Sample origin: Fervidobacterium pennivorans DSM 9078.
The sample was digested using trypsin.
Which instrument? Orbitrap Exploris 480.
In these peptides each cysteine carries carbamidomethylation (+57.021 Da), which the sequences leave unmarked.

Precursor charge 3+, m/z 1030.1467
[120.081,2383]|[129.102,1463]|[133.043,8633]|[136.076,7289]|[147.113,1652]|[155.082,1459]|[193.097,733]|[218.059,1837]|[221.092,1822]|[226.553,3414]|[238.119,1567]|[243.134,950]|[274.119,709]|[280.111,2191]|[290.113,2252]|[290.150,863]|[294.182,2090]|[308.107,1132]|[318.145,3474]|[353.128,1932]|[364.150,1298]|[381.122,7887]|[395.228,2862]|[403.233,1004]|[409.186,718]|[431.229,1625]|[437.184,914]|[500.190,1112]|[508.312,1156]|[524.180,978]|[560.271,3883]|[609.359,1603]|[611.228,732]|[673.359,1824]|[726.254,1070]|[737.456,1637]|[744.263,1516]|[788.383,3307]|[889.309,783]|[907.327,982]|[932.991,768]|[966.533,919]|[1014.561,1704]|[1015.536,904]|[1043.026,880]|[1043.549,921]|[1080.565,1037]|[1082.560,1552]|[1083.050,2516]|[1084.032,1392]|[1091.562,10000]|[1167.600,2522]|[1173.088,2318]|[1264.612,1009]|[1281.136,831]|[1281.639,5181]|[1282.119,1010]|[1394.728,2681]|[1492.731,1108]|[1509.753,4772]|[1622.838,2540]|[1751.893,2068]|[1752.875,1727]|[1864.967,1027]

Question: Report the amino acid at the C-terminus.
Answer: Lysine (K).

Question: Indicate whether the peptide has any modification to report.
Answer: No reportable modification.

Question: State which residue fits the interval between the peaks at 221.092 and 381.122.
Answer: The residue mass of cysteine (C) with carbamidomethylation is 160.031, which matches the gap of 160.030.

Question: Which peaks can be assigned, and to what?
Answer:
ion	m/z
y1 +K	147.113
y2 +F	294.182
y3 +T	395.228
y4 +L	508.312
y5 +T	609.359
y6 +K	737.456
y8 +ND	966.533
y9 +N	1080.565
y10 +S	1167.600
y11 +N	1281.639
y12 +L	1394.728
y13 +D	1509.753
y14 +I	1622.838
y15 +E	1751.893
y16 +L	1864.967
y16++	932.991
y18++ +GY	1043.026
y19++ +P	1091.562
y20++ +Y	1173.088
y22++ +TD	1281.136
b2 +YG	221.092
b3 +C	381.122
b6 +FTD	744.263
b7 +Y	907.327
y1-H2O	129.102
y11-NH3	1264.612
y13-NH3	1492.731
y19-H2O++	1082.560
y19-NH3++	1083.050
b5-H2O	611.228
b6-H2O	726.254
b7-H2O	889.309
a2	193.097
a3	353.128
internal PG	155.082
internal GC	218.059
internal LE	243.134
internal CF-CO	280.111
internal CF	308.107
internal YPG	318.145
internal FTD	364.150
internal PGYL	431.229
internal CFTD	524.180
internal PGYLE	560.271
internal PGYLEI	673.359
imm. F	120.081
imm. C(cam)	133.043
imm. Y	136.076

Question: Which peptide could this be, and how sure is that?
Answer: {"YGCFTDYPGYLEIDLNSNNDKTLTFK": 0.99}

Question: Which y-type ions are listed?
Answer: y1, y2, y3, y4, y5, y6, y8, y9, y10, y11, y12, y13, y14, y15, y16, y18, y19, y20 and y22.

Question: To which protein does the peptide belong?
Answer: Family 31 glycosyl hydrolase, alpha-glucosidase (Ferpe_1831, H9UED9), residues 117 to 142.

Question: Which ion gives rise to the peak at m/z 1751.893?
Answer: The annotation at m/z 1751.893 is y15, which stands for the last 15 residues (EIDLNSNNDKTLTFK), charge 1+.